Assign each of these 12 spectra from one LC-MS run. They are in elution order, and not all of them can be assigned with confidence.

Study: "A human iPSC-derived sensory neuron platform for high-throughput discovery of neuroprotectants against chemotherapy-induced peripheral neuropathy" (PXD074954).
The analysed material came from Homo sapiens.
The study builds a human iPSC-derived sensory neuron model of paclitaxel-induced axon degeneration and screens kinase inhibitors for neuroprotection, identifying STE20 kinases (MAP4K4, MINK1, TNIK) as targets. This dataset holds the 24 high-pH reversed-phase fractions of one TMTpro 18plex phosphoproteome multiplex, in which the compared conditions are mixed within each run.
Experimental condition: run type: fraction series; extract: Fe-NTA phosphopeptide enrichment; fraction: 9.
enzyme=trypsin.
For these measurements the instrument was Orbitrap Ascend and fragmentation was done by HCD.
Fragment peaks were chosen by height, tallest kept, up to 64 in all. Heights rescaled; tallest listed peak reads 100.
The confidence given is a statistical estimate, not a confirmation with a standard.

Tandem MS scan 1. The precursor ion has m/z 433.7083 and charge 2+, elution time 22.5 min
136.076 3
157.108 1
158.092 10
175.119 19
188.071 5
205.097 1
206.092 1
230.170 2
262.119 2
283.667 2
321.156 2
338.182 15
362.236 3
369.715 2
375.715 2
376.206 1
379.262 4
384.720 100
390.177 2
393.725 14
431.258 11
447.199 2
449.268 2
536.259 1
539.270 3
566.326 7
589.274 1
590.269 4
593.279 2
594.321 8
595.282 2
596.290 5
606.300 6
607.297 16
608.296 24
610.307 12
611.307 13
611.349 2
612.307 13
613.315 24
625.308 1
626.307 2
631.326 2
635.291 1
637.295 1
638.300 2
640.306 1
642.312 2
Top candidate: none found
Neutral mass: 865.402 Da

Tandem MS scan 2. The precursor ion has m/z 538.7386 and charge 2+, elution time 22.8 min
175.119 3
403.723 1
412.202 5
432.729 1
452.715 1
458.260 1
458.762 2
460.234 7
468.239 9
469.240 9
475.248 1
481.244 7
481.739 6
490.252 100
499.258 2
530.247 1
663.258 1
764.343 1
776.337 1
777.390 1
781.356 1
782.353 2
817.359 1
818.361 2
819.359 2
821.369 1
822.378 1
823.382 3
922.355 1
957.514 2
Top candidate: not identified
Neutral mass: 1075.463 Da

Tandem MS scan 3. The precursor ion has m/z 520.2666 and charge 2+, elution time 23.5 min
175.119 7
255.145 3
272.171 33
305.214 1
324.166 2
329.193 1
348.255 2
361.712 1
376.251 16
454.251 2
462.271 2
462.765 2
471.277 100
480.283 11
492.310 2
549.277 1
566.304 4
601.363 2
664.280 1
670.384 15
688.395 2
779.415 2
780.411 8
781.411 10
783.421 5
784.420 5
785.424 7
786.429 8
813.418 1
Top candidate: [TMTpro]-AS[Phospho]PAGPR (confidence 60%); alternatively something else (confidence 40%)
Neutral mass: 1038.519 Da
Fragment annotation: 175.12 is y1 | 255.15 is y2-NH3 | 272.17 is y2 | 305.21 is tag ion | 329.19 is y3 | 348.26 is a1 | 376.25 is b1 | 471.28 is precursor-H3PO4(2+) | 566.30 is y6-H3PO4 | 664.28 is y6 | 670.38 is b5-H3PO4

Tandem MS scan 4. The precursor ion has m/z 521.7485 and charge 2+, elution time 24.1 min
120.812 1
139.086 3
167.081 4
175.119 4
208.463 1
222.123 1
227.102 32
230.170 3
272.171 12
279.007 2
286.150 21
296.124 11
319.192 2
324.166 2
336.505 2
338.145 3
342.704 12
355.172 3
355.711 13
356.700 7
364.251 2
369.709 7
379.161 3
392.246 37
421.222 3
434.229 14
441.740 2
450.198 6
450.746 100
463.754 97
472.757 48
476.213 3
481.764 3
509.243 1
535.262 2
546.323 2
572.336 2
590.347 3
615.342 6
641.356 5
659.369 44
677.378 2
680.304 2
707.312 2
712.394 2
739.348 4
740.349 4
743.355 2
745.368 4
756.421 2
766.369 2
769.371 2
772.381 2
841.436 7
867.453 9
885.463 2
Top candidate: unidentified
Neutral mass: 1041.482 Da

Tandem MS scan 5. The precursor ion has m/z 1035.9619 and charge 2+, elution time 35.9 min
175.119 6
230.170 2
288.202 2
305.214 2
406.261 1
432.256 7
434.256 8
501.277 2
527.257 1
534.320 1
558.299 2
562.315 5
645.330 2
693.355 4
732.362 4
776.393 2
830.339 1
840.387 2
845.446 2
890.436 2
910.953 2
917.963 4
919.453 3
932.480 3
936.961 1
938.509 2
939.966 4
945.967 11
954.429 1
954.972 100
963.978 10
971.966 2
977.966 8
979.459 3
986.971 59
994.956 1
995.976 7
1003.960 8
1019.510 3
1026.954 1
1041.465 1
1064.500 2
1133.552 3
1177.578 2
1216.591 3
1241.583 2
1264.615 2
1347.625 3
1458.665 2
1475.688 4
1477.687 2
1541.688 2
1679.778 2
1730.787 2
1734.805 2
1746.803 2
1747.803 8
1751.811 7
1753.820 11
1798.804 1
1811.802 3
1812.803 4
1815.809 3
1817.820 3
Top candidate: [TMTpro]-EQMM[Oxidation]NSSISSGS[Phospho]GSLR (confidence 95%)
Source protein: Disks large homolog 1 (DLG1, Q12959) | Neutral mass: 2069.909 Da
Fragment annotation: 175.12 is y1 | 288.20 is y2 | 305.21 is tag ion | 406.26 is a1 | 432.26 is y4 | 434.26 is b1 | 501.28 is y5-H3PO4 | 534.32 is a2 | 558.30 is y6-H3PO4 | 562.32 is b2 | 645.33 is y7-H3PO4 | 693.36 is b3 | 732.36 is y8-H3PO4 | 776.39 is b4-CH4SO | 830.34 is y8 | 840.39 is b4 | 845.45 is y9-H3PO4 | 890.44 is b5-CH4SO | 932.48 is y10-H3PO4 | 954.43 is b5 | 986.97 is precursor-H3PO4(2+) | 1003.96 is precursor-CH4SO(2+) | 1019.51 is y11-H3PO4 | 1026.95 is precursor-H2O(2+) | 1041.47 is b6 | 1064.50 is b7-CH4SO | 1133.55 is y12-H3PO4 | 1177.58 is b8-CH4SO | 1241.58 is b8 | 1264.62 is b9-CH4SO | 1541.69 is b12-H3PO4

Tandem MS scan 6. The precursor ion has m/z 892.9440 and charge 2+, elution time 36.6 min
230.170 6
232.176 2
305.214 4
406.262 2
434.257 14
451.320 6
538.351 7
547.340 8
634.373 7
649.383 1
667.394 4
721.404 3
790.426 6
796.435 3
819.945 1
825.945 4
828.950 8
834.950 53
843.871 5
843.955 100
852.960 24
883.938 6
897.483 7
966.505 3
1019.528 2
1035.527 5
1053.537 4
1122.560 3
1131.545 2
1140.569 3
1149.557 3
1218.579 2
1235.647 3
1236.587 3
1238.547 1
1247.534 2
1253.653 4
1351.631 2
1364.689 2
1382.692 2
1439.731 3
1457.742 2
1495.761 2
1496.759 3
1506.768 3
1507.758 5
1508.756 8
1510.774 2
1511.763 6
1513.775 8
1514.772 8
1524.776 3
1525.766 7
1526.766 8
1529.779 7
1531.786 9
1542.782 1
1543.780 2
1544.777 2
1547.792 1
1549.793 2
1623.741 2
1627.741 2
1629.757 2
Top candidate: [TMTpro]-ELSSS[Phospho]TEESK[TMTpro] (confidence 98%)
Source protein: Transcription factor HIVEP2 (HIVEP2, P31629) | Neutral mass: 1783.873 Da
Fragment annotation: 305.21 is tag ion | 406.26 is a1 | 434.26 is b1 | 451.32 is y1 | 538.35 is y2 | 547.34 is b2 | 634.37 is b3 | 649.38 is y3-H2O | 667.39 is y3 | 721.40 is b4 | 790.43 is b5-H3PO4 | 796.44 is y4 | 843.96 is precursor-H3PO4(2+) | 883.94 is precursor-H2O(2+) | 897.48 is y5 | 966.51 is y6-H3PO4 | 1053.54 is y7-H3PO4 | 1140.57 is y8-H3PO4 | 1149.56 is b8-H3PO4 | 1236.59 is b9-H3PO4 | 1238.55 is y8 | 1247.53 is b8 | 1253.65 is y9-H3PO4 | 1351.63 is y9

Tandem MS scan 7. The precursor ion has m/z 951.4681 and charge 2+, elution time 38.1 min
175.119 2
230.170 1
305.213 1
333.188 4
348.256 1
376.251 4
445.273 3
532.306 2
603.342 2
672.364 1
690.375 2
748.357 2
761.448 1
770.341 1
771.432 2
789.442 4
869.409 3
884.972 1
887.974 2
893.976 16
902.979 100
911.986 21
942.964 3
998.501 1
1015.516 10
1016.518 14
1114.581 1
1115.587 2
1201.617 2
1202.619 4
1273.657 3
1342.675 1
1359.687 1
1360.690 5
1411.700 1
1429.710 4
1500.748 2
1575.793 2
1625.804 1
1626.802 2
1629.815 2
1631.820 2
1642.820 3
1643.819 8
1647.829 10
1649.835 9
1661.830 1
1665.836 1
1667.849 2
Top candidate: [TMTpro]-AS[Phospho]SASVPAVGASAEGTR (confidence 95%)
Source protein: Pantothenate kinase 2, mitochondrial (PANK2, Q9BZ23) | Neutral mass: 1900.922 Da
Fragment annotation: 175.12 is y1 | 305.21 is tag ion | 333.19 is y3 | 348.26 is a1 | 376.25 is b1 | 445.27 is b2-H3PO4 | 532.31 is b3-H3PO4 | 603.34 is b4-H3PO4 | 690.38 is b5-H3PO4 | 748.36 is y8 | 770.34 is b5-H2O | 789.44 is b6-H3PO4 | 869.41 is b6-H2O | 1015.52 is y11 | 1114.58 is y12 | 1201.62 is y13 | 1359.69 is y15

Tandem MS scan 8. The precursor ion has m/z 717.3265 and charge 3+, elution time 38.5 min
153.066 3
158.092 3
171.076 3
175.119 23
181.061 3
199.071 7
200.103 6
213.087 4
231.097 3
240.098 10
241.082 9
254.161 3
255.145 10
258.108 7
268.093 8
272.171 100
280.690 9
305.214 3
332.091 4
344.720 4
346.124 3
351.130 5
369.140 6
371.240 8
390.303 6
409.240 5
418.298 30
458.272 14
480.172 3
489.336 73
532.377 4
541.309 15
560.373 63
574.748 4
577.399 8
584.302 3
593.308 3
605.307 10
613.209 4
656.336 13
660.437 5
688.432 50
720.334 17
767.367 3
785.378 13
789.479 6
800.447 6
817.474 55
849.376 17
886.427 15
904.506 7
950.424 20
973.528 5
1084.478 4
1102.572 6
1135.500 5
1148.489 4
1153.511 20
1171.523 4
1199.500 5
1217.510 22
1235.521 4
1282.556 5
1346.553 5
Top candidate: [TMTpro]-LAAQESS[Phospho]ETEDM[Oxidation]SVPR (confidence 98%)
Source protein: WASH complex subunit 2A (WASHC2A, Q641Q2) | Neutral mass: 2148.958 Da
Fragment annotation: 158.09 is y1-NH3 | 175.12 is y1 | 200.10 is int(AQ) | 213.09 is int(ET-H2O) | 231.10 is int(ET) | 240.10 is int(QE-H2O) | 254.16 is y2-H2O | 255.15 is y2-NH3 | 258.11 is int(QE) | 272.17 is y2 | 305.21 is tag ion | 346.12 is int(TED) | 371.24 is y3 | 390.30 is a1 | 418.30 is b1 | 458.27 is y4 | 489.34 is b2 | 532.38 is a3 | 541.31 is y5-CH4SO | 560.37 is b3 | 574.75 is y10-H3PO4(2+) | 605.31 is y5 | 656.34 is y6-CH4SO | 660.44 is a4 | 688.43 is b4 | 720.33 is y6 | 785.38 is y7-CH4SO | 789.48 is a5 | 800.45 is b5-NH3 | 817.47 is b5 | 849.38 is y7 | 886.43 is y8-CH4SO | 904.51 is b6 | 950.42 is y8 | 973.53 is b7-H3PO4 | 1102.57 is b8-H3PO4 | 1148.49 is y10-H3PO4 | 1235.52 is y11-H3PO4

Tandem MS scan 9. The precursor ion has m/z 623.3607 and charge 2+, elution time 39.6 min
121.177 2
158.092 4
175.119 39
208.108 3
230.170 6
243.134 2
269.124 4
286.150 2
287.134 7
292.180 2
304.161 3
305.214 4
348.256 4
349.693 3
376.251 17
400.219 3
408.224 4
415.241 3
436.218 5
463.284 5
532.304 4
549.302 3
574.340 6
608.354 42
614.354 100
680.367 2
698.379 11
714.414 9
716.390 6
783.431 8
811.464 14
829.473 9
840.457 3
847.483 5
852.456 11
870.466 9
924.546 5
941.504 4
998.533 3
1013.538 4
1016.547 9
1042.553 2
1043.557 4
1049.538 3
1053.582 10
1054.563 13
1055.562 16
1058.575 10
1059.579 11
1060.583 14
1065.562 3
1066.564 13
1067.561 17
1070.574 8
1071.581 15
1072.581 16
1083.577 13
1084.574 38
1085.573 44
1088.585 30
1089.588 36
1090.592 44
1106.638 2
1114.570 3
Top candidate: [TMTpro]-TFYIIER (confidence 85%); alternatively something else (confidence 15%)
Source protein: Trafficking protein particle complex subunit 5 (TRAPPC5, Q8IUR0) | Neutral mass: 1244.707 Da
Fragment annotation: 158.09 is y1-NH3 | 175.12 is y1 | 286.15 is y2-H2O | 287.13 is y2-NH3 | 304.16 is y2 | 305.21 is tag ion | 400.22 is y3-NH3 | 614.35 is precursor-H2O(2+) | 698.38 is b3-H2O | 716.39 is b3 | 811.46 is b4-H2O | 829.47 is b4 | 840.46 is y6 | 924.55 is b5-H2O | 1053.58 is b6-H2O

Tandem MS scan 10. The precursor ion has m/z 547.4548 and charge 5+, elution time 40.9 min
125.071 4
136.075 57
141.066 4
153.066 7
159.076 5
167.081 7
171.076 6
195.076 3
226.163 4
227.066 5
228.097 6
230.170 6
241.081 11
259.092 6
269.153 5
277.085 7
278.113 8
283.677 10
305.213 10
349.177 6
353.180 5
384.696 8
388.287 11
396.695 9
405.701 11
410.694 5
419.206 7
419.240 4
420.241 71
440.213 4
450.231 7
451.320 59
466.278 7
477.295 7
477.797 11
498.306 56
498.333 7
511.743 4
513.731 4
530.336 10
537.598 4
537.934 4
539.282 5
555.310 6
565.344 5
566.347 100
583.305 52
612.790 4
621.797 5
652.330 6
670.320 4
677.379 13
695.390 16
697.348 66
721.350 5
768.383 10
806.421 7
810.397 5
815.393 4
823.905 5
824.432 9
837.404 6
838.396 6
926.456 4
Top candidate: [TMTpro]-DYNASAS[Phospho]TISPPSSM[Oxidation]EEDK[TMTpro] (confidence 40%); alternatively [TMTpro]-DYNASASTIS[Phospho]PPSSM[Oxidation]EEDK[TMTpro] (confidence 25%); alternatively [TMTpro]-DYNAS[Phospho]ASTISPPSSM[Oxidation]EEDK[TMTpro] (confidence 20%); alternatively [TMTpro]-DYNASAST[Phospho]ISPPSSM[Oxidation]EEDK[TMTpro] (confidence 10%)
The doubt is over which residue is modified.
Source protein: Microtubule-associated protein 1B (MAP1B, P46821) | Neutral mass: 2732.238 Da
Fragment annotation (first sequence): 136.08 is Imm-Y | 141.07 is int(AS-H2O) | 159.08 is int(AS) | 226.16 is y1(2+) | 241.08 is int(EE-H2O) | 259.09 is int(EE) | 277.09 is int(M[Oxidation]E) | 278.11 is int(YN) | 283.68 is y2(2+) | 305.21 is tag ion | 420.24 is b1 | 451.32 is y1 | 555.31 is a2 | 566.35 is y2 | 583.31 is b2 | 612.79 is y8-H2O(2+) | 621.80 is y8(2+) | 670.32 is y9(2+) | 677.38 is y3-H2O | 695.39 is y3 | 697.35 is b3 | 768.38 is b4 | 806.42 is y4-H2O | 824.43 is y4 | 837.40 is b5-H2O | 838.40 is b5-NH3 | 926.46 is b6

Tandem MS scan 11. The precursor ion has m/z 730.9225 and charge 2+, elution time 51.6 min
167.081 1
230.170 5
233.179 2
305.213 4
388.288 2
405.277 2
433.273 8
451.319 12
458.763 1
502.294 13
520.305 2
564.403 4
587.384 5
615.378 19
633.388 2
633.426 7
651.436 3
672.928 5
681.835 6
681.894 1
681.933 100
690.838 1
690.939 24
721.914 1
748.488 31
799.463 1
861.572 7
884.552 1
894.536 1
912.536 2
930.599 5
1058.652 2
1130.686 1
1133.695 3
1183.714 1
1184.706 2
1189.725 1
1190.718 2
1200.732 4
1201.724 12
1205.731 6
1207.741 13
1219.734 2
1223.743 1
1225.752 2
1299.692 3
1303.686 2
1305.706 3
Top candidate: [TMTpro]-QS[Phospho]LPSLK[TMTpro] (confidence 98%)
Source protein: Utrophin (UTRN, P46939) | Neutral mass: 1459.830 Da
Fragment annotation: 305.21 is tag ion | 405.28 is a1 | 433.27 is b1 | 451.32 is y1 | 502.29 is b2-H3PO4 | 564.40 is y2 | 615.38 is b3-H3PO4 | 633.43 is y3-H2O | 651.44 is y3 | 681.93 is precursor-H3PO4(2+) | 721.91 is precursor-H2O(2+) | 748.49 is y4 | 799.46 is b5-H3PO4 | 861.57 is y5 | 930.60 is y6-H3PO4

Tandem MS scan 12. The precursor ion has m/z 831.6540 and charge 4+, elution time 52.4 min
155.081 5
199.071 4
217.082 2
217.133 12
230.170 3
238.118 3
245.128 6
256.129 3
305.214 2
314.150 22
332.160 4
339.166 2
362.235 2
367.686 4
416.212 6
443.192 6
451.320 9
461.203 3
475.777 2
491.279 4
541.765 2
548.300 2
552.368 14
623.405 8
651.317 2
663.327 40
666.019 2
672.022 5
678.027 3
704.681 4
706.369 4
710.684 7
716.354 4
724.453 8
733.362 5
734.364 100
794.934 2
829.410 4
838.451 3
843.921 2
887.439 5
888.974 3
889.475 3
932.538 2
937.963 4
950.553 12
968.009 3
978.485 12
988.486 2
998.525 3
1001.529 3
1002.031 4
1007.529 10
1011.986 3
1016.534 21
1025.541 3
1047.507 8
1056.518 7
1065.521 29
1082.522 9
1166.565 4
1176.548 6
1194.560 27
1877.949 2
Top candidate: [TMTpro]-GEGDAPFSEPGTTSTQRPSS[Phospho]PETATK[TMTpro] (confidence 85%); alternatively [TMTpro]-GEGDAPFSEPGTTSTQRPS[Phospho]SPETATK[TMTpro] (confidence 15%)
The doubt is over which residue is modified.
Source protein: Serine/arginine repetitive matrix protein 2 (SRRM2, Q9UQ35) | Neutral mass: 3322.587 Da
Fragment annotation (first sequence): 155.08 is int(PG) | 199.07 is int(SE-H2O) | 217.08 is int(SE) | 217.13 is int(PF-CO) | 238.12 is int(PGT-H2O) | 245.13 is int(PF) | 256.13 is int(PGT) | 305.21 is tag ion | 314.15 is int(PFS-H2O) | 332.16 is int(PFS) | 362.24 is b1 | 451.32 is y1 | 461.20 is int(PFSE) | 475.78 is y6(2+) | 491.28 is b2 | 548.30 is b3 | 552.37 is y2 | 623.41 is y3 | 651.32 is y9(2+) | 663.33 is b4 | 706.37 is a5 | 710.68 is y17(3+) | 716.35 is b5-H2O | 724.45 is y4 | 734.36 is b5 | 794.93 is y12-H3PO4(2+) | 838.45 is y13-H3PO4(2+) | 843.92 is y12(2+) | 887.44 is y13(2+) | 888.97 is y14-H3PO4(2+) | 889.48 is y14-H3PO4(2+) iso1 | 932.54 is y6-H2O | 937.96 is y14(2+) | 950.55 is y6 | 968.01 is y16-H3PO4(2+) | 978.49 is b7 | 988.49 is y15(2+) | 1011.99 is b17(2+) | 1016.53 is y17-H3PO4(2+) | 1047.51 is b8-H2O | 1056.52 is y17-H2O(2+) | 1065.52 is b8 | 1166.57 is a9 | 1176.55 is b9-H2O | 1194.56 is b9